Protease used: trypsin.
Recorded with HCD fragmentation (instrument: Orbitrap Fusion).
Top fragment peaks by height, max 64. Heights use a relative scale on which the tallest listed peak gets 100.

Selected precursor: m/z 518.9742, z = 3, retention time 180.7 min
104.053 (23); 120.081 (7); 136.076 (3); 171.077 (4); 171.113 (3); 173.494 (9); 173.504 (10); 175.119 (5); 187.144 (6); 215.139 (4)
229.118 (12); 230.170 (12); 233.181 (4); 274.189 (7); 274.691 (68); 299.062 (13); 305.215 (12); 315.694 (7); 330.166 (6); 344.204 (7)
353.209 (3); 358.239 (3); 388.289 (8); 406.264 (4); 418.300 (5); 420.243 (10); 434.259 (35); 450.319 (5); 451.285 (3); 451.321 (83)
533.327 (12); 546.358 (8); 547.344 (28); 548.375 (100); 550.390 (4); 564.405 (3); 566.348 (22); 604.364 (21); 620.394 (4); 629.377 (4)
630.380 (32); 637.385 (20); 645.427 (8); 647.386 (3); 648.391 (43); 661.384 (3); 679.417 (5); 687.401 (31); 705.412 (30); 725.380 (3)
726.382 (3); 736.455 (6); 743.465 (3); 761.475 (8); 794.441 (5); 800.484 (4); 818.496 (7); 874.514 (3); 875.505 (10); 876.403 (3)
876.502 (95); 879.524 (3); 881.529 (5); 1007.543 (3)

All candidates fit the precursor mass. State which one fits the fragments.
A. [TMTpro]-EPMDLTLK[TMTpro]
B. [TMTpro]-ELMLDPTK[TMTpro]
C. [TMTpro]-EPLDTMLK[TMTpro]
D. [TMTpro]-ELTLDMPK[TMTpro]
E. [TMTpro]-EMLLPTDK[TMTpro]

D fits best. b and y ions matched: 3 for A, 3 for B, 3 for C, 11 for D and 3 for E.

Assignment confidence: almost certain
Peak annotations: y1 +K[TMTpro] at 451.32; y2 +P at 548.38; y2 2+ at 274.69; y3 +M at 679.42; y4 +D at 794.44; b1 +[TMTpro]-E at 434.26; b2 +L at 547.34; b3 +T at 648.39; b4 +L at 761.48; b5 +D at 876.50; b6 +M at 1007.54; b3-H2O at 630.38; b4-H2O at 743.47; a1 at 406.26; a3 at 620.39; int. LT-CO at 187.14; int. LT at 215.14; int. LD at 229.12; int. TLD at 330.17; immonium M at 104.05; intact tag at 305.22
Looks chimeric with: [TMTpro]-DIATIVADK[TMTpro] (3+), giving b2 at 533.33; y2 at 566.35; b3 at 604.36; y3 at 637.39; b4 at 705.41; y4 at 736.46; b5 at 818.50